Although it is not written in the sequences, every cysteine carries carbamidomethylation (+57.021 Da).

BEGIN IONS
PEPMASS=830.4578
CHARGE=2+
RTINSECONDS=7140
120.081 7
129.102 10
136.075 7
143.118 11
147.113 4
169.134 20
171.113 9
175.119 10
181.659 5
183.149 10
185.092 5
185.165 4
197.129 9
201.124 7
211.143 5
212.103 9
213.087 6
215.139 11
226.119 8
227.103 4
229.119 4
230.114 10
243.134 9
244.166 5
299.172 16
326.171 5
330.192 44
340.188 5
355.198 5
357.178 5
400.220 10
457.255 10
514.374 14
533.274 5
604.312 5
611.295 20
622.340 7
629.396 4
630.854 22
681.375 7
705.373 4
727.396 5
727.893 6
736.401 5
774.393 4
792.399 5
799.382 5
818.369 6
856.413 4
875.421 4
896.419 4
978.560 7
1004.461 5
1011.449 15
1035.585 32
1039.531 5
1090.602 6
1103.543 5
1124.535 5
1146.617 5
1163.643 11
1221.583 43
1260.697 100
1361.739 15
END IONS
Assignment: AVQTPQGFTTDLLLR - 0.99
Elemental formula: C74H122N20O23 | Theoretical neutral mass: 1658.8992 Da | Precursor error: +1.1 ppm | Explained intensity: 49% | Species: Mycobacterium tuberculosis | Precursor neutral mass: 1658.901 Da | Order taken from the database: A1-V2, F8-T10
Ions assigned: 175.119 y1 +R | 514.374 y4 +LLL | 629.396 y5 +D | 978.560 y8 +FTT | 1035.585 y9 +G | 1163.643 y10 +Q | 1260.697 y11 +P | 630.854 y11^2+ | 1361.739 y12 +T | 681.375 y12^2+ | 171.113 b2 +AV | 299.172 b3 +Q | 400.220 b4 +T | 1146.617 y10-NH3 | 622.340 y11-NH3^2+ | 736.401 y13-H2O^2+ | 143.118 a2 | 201.124 int(DL-CO) | 212.103 int(QT-H2O) | 226.119 int(PQ) | 229.119 int(DL) | 230.114 int(QT) | 120.081 immonium F

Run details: The biological material was derived from Mycobacterium tuberculosis H37Rv. Digestion enzyme: trypsin. Run on Orbitrap Eclipse.